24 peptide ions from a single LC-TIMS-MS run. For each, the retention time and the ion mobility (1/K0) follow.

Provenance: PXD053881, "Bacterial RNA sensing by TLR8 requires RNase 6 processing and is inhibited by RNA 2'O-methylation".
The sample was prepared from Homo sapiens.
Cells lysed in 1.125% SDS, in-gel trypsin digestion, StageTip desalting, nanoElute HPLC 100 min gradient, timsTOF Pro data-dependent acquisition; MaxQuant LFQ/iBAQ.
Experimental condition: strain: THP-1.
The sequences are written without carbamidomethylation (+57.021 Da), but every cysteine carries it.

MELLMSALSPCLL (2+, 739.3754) RT 94.9 min; 1/K0 = 0.990
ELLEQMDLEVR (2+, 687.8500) RT 69.0 min; 1/K0 = 0.975
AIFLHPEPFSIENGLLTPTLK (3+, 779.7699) RT 85.6 min; 1/K0 = 0.956
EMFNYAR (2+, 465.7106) RT 28.7 min; 1/K0 = 0.821
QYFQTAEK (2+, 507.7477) RT 14.6 min; 1/K0 = 0.866
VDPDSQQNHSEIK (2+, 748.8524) RT 7.3 min; 1/K0 = 0.989
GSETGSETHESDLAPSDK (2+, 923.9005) RT 10.2 min; 1/K0 = 1.085
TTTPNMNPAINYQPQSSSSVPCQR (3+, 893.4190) RT 49.7 min; 1/K0 = 0.973
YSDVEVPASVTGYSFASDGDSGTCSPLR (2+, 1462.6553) RT 74.4 min; 1/K0 = 1.380
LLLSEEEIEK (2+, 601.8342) RT 49.0 min; 1/K0 = 0.921
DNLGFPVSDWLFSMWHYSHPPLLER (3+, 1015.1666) RT 94.8 min; 1/K0 = 1.094
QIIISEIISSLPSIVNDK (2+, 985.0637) RT 94.2 min; 1/K0 = 1.174
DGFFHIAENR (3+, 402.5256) RT 46.6 min; 1/K0 = 0.727
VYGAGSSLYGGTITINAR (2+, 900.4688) RT 61.7 min; 1/K0 = 1.109
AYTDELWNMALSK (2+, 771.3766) RT 79.7 min; 1/K0 = 1.015
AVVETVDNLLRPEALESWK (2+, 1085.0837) RT 86.6 min; 1/K0 = 1.272
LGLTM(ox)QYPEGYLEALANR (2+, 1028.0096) RT 81.6 min; 1/K0 = 1.194
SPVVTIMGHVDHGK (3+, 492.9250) RT 30.7 min; 1/K0 = 0.778
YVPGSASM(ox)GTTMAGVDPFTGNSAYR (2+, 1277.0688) RT 67.5 min; 1/K0 = 1.277
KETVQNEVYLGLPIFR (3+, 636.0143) RT 78.5 min; 1/K0 = 0.844
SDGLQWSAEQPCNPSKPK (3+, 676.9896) RT 34.1 min; 1/K0 = 0.862
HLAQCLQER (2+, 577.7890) RT 9.3 min; 1/K0 = 0.896
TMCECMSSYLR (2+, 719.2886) RT 50.3 min; 1/K0 = 0.978
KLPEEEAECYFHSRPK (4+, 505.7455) RT 34.4 min; 1/K0 = 0.765